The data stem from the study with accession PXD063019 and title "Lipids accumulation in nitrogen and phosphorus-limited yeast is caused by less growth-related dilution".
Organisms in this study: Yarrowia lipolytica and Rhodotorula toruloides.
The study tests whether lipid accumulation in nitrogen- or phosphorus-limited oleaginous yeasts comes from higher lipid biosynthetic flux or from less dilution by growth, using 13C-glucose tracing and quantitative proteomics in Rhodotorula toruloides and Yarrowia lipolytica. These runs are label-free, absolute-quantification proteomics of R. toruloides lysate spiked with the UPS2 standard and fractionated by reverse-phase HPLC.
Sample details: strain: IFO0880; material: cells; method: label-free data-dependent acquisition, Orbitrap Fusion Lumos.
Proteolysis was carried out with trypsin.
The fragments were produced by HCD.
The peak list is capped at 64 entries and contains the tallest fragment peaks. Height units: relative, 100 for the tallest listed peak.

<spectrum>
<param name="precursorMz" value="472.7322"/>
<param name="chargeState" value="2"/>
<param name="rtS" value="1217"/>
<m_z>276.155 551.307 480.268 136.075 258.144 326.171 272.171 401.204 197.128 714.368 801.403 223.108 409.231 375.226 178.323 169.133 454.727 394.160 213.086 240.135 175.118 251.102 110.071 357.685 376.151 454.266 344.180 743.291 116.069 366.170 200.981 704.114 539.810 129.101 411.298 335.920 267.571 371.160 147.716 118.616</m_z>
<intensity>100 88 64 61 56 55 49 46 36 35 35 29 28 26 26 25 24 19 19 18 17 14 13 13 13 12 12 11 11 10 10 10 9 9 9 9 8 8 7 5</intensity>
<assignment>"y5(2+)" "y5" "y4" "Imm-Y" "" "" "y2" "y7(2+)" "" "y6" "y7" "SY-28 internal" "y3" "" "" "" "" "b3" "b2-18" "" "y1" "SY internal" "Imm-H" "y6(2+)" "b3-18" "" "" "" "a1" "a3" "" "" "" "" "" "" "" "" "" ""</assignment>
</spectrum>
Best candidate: (+42.01)-TSYAAHPR, probability 0.99
Elemental formula: C41H61N13O13
Calculated mass: 943.4512 Da
Intensity explained: 63%
Cleavages seen: 7 of 7
Precursor neutral mass: 943.450 Da
Order taken from the database: none